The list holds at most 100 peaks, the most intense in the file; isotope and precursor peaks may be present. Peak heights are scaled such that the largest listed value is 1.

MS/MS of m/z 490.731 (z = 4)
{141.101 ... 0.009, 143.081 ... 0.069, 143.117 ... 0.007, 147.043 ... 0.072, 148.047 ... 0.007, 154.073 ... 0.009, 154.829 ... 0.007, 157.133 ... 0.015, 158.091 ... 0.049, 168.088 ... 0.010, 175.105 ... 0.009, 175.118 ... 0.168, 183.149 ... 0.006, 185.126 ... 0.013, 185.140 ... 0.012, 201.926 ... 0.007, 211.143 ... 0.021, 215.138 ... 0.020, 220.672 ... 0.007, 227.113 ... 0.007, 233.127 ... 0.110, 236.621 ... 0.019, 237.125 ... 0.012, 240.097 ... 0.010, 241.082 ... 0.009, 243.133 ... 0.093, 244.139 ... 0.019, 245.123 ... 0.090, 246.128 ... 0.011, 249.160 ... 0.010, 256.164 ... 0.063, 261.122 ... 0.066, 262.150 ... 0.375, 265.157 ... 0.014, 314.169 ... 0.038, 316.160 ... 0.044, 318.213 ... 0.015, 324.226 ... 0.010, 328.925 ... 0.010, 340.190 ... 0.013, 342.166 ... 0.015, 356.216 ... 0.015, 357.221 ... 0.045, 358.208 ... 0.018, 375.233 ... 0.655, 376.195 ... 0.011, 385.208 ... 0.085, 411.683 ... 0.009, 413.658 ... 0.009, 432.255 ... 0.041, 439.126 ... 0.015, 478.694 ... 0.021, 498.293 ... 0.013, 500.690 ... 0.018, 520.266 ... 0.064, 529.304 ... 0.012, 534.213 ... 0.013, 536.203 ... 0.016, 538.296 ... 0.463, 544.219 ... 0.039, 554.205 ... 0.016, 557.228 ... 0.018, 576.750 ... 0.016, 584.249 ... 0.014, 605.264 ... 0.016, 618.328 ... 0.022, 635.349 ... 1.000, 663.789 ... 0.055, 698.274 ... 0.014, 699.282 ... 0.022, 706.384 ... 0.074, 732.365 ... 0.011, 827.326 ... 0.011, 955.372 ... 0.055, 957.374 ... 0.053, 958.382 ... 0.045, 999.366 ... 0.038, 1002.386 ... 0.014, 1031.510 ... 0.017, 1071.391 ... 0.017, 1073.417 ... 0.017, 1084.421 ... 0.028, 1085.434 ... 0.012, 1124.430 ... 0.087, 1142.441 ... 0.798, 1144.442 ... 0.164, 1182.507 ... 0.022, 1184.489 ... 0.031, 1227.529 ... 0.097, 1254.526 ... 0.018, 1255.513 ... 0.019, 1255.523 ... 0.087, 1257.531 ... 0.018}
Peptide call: AALELFEQEGLAPYLSR, carrying an iron(III) ion in place of three protons (+52.911 Da) at an undetermined site (0.90)
Protein match: Bifunctional ligase/repressor BirA (birA, P06709)
Position in protein: 248-264
Neutral mass: 1958.895 Da
Explained peaks: 143.081 = b2+; 157.133 = internal AL-CO; 158.091 = y1-NH3+; 175.118 = y1+; 185.126 = internal AL; 215.138 = internal LE-CO; 233.127 = internal PY-CO; 243.133 = internal LE; 244.139 = y2-H2O+; 245.123 = y2-NH3+; 246.128 = y2-NH3+ isotope; 256.164 = b3+; 261.122 = internal PY; 262.150 = y2+; 314.169 = internal ALE; 356.216 = internal LEL; 357.221 = y3-H2O+; 358.208 = y3-NH3+; 375.233 = y3+; 385.208 = b4+; 498.293 = b5+; 538.296 = y4+; 618.328 = y5-NH3+; 635.349 = y5+; 706.384 = y6+; 955.372 = b8+; 1084.421 = b9+; 1085.434 = b9+ isotope; 1254.526 = b11+

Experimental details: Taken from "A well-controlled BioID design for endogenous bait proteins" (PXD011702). The analysed material came from Homo sapiens. Digestion protease: trypsin. Measured on Q Exactive. Fragments with a clear isotope pattern were recalculated as singly charged ions.